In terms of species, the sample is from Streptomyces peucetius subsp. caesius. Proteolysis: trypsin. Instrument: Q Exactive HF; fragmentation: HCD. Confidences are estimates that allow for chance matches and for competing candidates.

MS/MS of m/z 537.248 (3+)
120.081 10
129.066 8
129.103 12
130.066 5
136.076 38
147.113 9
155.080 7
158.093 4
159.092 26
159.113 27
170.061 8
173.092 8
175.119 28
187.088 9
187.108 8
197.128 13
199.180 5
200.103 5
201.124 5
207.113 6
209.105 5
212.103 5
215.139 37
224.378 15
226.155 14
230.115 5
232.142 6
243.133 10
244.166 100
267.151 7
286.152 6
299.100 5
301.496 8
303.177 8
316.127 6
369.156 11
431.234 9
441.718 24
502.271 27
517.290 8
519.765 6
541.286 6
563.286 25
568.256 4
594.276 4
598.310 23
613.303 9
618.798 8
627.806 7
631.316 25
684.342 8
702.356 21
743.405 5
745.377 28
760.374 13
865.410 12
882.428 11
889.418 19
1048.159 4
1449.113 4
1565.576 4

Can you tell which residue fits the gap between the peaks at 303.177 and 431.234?
The peaks are 128.057 apart, matching glutamine (Q) with residue mass 128.059.

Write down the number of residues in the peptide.
13 residues.

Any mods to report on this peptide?
No, there is none to report.

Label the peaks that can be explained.
175.119 [y1], 303.177 [y2], 431.234 [y3], 502.271 [y4], 631.316 [y5], 702.356 [y6], 865.410 [y7], 158.093 [y1-NH3], 286.152 [y2-NH3], 613.303 [y5-H2O], 684.342 [y6-H2O], 369.156 [b3-H2O], 173.092 [a2], 136.076 [Imm-Y], 159.092 [Imm-W]

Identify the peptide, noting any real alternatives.
EAWETQYAEAQQR
Confidence: 0.99

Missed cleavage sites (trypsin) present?
None were missed.

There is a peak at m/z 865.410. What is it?
m/z 865.410 represents y7, namely the last 7 residues (YAEAQQR), charge 1+.

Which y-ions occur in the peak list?
y1, y2, y3, y4, y5, y6 and y7.